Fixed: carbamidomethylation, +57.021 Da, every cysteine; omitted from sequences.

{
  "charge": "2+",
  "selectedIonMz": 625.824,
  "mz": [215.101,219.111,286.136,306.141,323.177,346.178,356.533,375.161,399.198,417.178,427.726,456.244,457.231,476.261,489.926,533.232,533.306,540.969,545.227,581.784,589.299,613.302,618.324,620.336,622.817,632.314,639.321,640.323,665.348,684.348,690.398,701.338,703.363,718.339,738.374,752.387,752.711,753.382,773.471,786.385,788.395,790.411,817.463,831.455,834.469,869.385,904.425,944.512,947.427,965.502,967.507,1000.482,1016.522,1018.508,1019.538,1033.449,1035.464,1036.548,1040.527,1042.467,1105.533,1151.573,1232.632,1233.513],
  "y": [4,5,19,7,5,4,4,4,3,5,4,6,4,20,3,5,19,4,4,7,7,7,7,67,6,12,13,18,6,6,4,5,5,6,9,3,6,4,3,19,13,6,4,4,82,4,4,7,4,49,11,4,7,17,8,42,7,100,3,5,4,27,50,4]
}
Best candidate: VDAMK(+86.04)SWLSK
Chance of being right: 0.90
Not ruled out: n/a
Mods: hydroxyisobutyrylation on K5
Elemental formula: C56H91N13O17S
Explained intensity: 49%
Bond coverage: 7 of 9
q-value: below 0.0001
Protein match: Acylphosphatase-2 (Acyp2, P56375)
Neutral mass: 1249.633 Da
Ion assignments: 215.101 is b2 | 286.136 is b3 | 346.178 is int. MK(+86.04) | 417.178 is b4 | 533.306 is y4 | 613.302 is b5-H2O | 620.336 is y5 | 718.339 is b6 | 834.469 is y6 | 904.425 is b7 | 965.502 is y7 | 1000.482 is b8-NH3 | 1036.548 is y8 | 1151.573 is y9

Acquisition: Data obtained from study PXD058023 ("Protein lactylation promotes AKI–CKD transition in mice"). The origin of the sample is Mus musculus. Sample details: material: kidney. The enzyme used for digestion was trypsin. Spectra were acquired on timsTOF Pro. Peaks come from MaxQuant's processed lists, in which most multiply charged fragments are given as 1+.